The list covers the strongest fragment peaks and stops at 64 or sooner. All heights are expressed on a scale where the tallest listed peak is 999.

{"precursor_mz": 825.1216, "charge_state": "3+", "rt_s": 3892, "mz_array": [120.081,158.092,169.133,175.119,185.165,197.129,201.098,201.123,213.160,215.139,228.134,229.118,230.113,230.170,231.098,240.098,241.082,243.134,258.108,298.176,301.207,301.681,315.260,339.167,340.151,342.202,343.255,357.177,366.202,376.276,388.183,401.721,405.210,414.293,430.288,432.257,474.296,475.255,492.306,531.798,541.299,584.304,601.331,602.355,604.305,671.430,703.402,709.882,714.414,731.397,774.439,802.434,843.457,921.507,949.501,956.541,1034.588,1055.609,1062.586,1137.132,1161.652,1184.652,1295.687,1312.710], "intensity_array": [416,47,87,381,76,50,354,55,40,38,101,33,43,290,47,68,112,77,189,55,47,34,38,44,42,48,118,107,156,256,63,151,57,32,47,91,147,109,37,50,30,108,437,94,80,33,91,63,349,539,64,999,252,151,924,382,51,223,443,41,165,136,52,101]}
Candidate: [TMT6plex]-IMQEAFLVQEVIELPVTER - almost certain, 99%
PTMs: a TMT 6/10/11-plex tag on the N-terminus; Formula: C109[13C]4H186N25[15N]O33S; Theoretical neutral mass: 2472.3501 Da; Matched intensity: 82%; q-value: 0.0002; Protein: Potential RabGAP (Tbc1d10a, Q566D9); Organism: Rattus norvegicus; Measured neutral mass: 2472.343 Da
Fragment annotation: 120.081 -> imm F, 158.092 -> y(1)-NH3, 169.133 -> internal PV-CO, 175.119 -> y(1), 185.165 -> internal LV-CO, 197.129 -> internal PV, 201.123 -> internal VT, 213.160 -> internal LV, 215.139 -> internal IE-CO, 228.134 -> internal VQ, 229.118 -> internal EV, 230.113 -> internal QE-CO, 230.170 -> tag ion, 231.098 -> internal TE, 240.098 -> internal QE-H2O, 243.134 -> internal IE, 258.108 -> internal QE, 298.176 -> internal PVT, 315.260 -> a(1), 339.167 -> internal VQE-H2O, 342.202 -> internal EVI, 343.255 -> b(1), 357.177 -> internal VQE, 388.183 -> y(3)-NH3, 405.210 -> y(3), 474.296 -> b(2), 584.304 -> y(5)-NH3, 601.331 -> y(5), 602.355 -> b(3), 703.402 -> a(4), 714.414 -> y(6), 731.397 -> b(4), 774.439 -> a(5), 802.434 -> b(5), 843.457 -> y(7), 921.507 -> a(6), 949.501 -> b(6), 956.541 -> y(8), 1034.588 -> a(7), 1055.609 -> y(9), 1062.586 -> b(7), 1161.652 -> b(8), 1184.652 -> y(10), 1295.687 -> y(11)-NH3, 1312.710 -> y(11)

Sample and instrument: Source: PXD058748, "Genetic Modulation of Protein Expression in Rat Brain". The sample was taken from Rattus norvegicus. The sample: material: whole brain. The proteins underwent trypsin digestion. Spectra were recorded on Orbitrap Fusion using HCD fragmentation.